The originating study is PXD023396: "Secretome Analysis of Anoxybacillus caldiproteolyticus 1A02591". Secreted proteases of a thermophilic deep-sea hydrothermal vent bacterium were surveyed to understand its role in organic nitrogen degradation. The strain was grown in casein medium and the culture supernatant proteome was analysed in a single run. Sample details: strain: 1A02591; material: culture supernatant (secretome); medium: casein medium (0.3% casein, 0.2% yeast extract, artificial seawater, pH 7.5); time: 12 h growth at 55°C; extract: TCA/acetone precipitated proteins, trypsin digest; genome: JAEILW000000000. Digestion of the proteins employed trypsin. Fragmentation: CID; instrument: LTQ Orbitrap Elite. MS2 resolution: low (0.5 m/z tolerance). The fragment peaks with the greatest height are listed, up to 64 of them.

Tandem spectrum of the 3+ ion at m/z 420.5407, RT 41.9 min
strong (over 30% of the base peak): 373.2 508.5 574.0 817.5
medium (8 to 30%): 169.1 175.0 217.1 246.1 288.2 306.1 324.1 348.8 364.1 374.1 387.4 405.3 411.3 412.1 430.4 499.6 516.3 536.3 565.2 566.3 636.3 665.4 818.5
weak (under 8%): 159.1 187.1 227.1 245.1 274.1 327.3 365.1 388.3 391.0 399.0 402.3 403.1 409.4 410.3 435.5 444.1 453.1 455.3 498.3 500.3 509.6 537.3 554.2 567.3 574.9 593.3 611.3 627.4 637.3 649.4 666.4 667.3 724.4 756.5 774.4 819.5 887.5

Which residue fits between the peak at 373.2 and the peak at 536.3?
For a gap of 163.1, the match is tyrosine (Y), with residue mass 163.1.

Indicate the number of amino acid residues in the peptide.
A total of 10 residues.

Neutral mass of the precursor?
1258.600 Da, from (m/z − 1.00728) × 3.

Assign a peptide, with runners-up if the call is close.
LMNHDLYPEK [98%]

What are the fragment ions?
{"508.5": "y8²⁺", "574.0": "y9²⁺", "373.2": "y3", "217.1": "a2", "536.3": "y4", "374.1": "y3 M+1", "306.1": "b5²⁺", "649.4": "y5", "724.4": "b6", "245.1": "b2", "593.3": "b5-H2O", "537.3": "y4 M+1", "611.3": "b5", "887.5": "b7"}